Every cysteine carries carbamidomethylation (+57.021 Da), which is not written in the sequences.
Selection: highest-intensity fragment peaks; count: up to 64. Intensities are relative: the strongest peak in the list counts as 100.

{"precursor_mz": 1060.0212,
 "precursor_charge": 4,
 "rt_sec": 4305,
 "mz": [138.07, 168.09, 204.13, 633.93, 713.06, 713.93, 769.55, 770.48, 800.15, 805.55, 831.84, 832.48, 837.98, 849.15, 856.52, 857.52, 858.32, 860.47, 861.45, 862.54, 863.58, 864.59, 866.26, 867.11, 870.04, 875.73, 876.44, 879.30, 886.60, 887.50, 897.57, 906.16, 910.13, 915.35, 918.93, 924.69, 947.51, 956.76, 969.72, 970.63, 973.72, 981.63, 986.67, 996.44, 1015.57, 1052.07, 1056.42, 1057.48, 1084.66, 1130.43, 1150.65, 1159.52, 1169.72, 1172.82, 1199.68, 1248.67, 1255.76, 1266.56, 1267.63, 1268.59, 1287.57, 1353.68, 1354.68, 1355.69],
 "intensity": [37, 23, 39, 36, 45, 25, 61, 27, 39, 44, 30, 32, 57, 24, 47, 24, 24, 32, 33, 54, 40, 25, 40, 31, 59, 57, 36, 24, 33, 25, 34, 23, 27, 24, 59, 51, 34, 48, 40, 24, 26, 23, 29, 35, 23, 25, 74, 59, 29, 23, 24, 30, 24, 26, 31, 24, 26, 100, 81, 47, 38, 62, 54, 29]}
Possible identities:
1) ANSRFATTFYQHLADSKNDNDNIFLSPLSISTAFAMTK, 0.99
Modifications: none
Chemical formula: C188H286N50O60S
Matched intensity: 45%
Bond coverage: 15 of 37
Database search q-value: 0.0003
Species: Homo sapiens
Measured neutral mass: 4236.056 Da
Order taken from the database: A1-T8, L13-D15, K17-N22, S29-I30, S31-K38
Marked peaks:
168.09 b2-H2O
633.93 y12++
713.06 b12++
769.55 y7 or b13++
837.98 b22+++
856.52 y8
857.52 y8 isotope
862.54 b15++
875.73 b23+++
906.16 b16++
924.69 b24+++
996.44 b9
1056.42 y10
1057.48 y10 isotope
1130.43 y30+++
1159.52 b10
1169.72 y11
1248.67 y12-H2O or y23-H2O++
1266.56 y12
1267.63 y12 isotope
1287.57 b11
1353.68 y13
1354.68 y13 isotope

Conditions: The sample was obtained from Homo sapiens. Experimental condition: material: cerebrospinal fluid; clinical group: non-pregnant. The proteins underwent trypsin digestion. The spectra come from Orbitrap Fusion Lumos, and fragmentation was by HCD. Fragment masses are of low resolution, good to about 0.5 m/z.